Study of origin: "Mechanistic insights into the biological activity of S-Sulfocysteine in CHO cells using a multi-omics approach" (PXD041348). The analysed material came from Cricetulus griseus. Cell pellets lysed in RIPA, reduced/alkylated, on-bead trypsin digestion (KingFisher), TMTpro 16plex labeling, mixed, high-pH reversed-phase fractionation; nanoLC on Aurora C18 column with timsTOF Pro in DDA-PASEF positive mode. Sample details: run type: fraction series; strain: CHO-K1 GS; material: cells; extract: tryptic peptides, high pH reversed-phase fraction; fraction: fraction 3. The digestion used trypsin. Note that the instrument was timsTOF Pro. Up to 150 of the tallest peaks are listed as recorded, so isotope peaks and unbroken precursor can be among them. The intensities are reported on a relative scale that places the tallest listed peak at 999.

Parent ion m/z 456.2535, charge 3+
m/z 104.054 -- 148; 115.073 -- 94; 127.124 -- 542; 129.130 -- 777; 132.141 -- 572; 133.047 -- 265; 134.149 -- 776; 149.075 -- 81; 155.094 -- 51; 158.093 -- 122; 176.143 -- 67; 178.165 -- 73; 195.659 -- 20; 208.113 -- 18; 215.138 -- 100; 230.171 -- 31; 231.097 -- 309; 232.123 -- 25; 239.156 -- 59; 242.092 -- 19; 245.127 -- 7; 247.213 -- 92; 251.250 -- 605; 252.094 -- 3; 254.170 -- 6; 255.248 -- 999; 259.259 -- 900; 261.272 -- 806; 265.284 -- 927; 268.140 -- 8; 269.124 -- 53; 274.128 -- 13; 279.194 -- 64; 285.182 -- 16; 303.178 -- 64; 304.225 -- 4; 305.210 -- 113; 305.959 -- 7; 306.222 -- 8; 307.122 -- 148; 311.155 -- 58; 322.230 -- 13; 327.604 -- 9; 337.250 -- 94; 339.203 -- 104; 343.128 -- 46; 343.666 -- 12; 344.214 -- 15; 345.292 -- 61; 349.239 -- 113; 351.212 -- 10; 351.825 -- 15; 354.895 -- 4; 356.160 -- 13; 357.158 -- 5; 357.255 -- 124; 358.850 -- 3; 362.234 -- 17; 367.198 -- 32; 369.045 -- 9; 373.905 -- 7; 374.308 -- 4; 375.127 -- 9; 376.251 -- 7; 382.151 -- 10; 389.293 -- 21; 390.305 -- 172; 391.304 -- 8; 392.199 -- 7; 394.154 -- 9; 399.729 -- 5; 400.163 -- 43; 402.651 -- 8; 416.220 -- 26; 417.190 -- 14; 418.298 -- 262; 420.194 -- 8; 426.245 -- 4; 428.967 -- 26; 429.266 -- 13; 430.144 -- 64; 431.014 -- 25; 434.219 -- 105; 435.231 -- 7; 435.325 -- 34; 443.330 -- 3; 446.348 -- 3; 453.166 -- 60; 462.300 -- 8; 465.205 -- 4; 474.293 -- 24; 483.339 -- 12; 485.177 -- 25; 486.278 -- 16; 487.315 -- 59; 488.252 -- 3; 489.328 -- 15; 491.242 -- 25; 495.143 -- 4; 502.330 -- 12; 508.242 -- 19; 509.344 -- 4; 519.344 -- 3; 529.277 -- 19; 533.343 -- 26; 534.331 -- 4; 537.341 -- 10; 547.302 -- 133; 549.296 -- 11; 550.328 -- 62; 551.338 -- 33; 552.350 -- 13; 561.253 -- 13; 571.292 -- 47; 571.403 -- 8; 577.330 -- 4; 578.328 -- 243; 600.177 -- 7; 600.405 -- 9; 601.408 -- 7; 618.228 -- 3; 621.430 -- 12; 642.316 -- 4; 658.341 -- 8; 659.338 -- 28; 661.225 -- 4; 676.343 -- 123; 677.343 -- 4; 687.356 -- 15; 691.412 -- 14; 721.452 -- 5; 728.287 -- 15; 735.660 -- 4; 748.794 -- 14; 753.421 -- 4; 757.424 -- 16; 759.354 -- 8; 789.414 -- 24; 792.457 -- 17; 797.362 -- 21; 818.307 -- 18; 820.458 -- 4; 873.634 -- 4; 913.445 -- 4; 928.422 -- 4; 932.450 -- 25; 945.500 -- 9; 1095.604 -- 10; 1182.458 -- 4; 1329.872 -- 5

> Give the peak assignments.
303.178 (y2+ +QR), 434.219 (y3+ +M), 547.302 (y4+ +I), 676.343 (y5+ +E), 418.298 (b1+ +(+304.21)-I), 578.328 (b2+ +C(+57.02)), 691.412 (b3+ +L), 820.458 (b4+ +E), 158.093 (y1-NH3+), 417.190 (y3-NH3+), 390.305 (a1+), 550.328 (a2+), 792.457 (a4+), 104.054 (M immonium), 127.124 (tag reporter), 129.130 (tag reporter), 132.141 (tag reporter), 134.149 (tag reporter), 677.343 (y5+ isotope)

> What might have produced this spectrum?
- (+304.21)-IC(+57.02)LEIMQR [confident]

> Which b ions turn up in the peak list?
b1, b2, b3 and b4.